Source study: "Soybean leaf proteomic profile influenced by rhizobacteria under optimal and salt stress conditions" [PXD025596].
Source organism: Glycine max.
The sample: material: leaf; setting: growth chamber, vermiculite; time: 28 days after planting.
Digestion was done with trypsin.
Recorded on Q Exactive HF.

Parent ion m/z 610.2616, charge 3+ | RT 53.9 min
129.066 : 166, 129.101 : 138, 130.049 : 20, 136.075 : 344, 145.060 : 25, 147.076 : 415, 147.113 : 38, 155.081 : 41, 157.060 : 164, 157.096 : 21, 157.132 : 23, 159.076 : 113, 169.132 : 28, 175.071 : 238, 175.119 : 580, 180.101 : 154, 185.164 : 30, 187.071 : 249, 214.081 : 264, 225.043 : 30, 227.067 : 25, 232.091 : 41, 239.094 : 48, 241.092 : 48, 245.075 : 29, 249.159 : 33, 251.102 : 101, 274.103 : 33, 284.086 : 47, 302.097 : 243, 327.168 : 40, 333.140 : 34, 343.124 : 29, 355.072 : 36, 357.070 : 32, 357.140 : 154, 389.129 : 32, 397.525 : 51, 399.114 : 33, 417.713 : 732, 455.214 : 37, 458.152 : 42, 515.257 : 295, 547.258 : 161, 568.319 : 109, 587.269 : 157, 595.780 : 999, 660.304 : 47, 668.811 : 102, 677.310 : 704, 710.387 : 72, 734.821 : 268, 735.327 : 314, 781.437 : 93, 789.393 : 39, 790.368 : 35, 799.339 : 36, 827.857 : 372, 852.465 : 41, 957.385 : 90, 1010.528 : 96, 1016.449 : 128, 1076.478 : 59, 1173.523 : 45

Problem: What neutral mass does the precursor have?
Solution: The calculation (m/z − 1.00728) × 3 returns 1827.763 Da.

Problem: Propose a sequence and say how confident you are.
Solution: SSGEDYPGSDYRPQDR, 0.99

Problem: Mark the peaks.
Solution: [(175.119, "y1 +R"), (515.257, "y4 +PQD"), (417.713, "y6++ +YR"), (547.258, "y9++ +GSD"), (595.780, "y10++ +P"), (677.310, "y11++ +Y"), (734.821, "y12++ +D"), (799.339, "y13++ +E"), (827.857, "y14++ +G"), (175.071, "b2 +SS"), (232.091, "b3 +G"), (1076.478, "y9-NH3"), (1173.523, "y10-NH3"), (587.269, "y10-NH3++"), (157.060, "b2-H2O"), (214.081, "b3-H2O"), (343.124, "b4-H2O"), (458.152, "b5-H2O"), (147.076, "a2"), (145.060, "internal SG"), (155.081, "internal PG"), (159.076, "internal GE-CO"), (187.071, "internal GE"), (227.067, "internal ED-H2O"), (245.075, "internal ED"), (274.103, "internal SGE"), (284.086, "internal GED-H2O"), (302.097, "internal GED"), (357.140, "internal PGSD"), (389.129, "internal SGED"), (136.075, "imm(Y)"), (735.327, "y12++ iso1")]

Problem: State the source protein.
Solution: Phosphatidylinositol-specific phospholipase C X domain-containing protein (LOC100805096, I1K702), residues 27 to 42 (shared; other genes: 1).

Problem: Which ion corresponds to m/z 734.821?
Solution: The peak at m/z 734.821 is assigned to y12++, which represents the last 12 residues (DYPGSDYRPQDR), charge 2+.

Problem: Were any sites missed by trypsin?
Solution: Zero missed sites.